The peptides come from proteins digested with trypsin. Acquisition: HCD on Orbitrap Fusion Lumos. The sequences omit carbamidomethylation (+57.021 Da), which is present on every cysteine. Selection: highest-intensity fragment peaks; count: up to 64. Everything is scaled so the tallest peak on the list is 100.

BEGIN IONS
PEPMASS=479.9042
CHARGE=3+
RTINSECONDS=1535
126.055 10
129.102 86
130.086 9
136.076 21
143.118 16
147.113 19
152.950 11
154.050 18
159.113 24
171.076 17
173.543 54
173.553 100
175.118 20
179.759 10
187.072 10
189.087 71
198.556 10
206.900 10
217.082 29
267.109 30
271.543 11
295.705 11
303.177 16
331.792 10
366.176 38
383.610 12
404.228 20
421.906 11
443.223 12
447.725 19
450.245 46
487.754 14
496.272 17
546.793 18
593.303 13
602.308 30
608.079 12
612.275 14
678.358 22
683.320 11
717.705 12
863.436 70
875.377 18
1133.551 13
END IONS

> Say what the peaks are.
175.118 y1, 189.087 a2, 217.082 b2, 303.177 y2, 450.245 y3, 487.754 y8-NH3++, 496.272 y8++, 546.793 y9++, 602.308 y10-H2O++, 678.358 y5, 863.436 y7, 875.377 b8

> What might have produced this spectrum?
SEETKGQDIFQR (prob. 0.99)

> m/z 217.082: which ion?
The identity of the m/z 217.082 peak is b2: the first 2 residues (SE), charge 1+.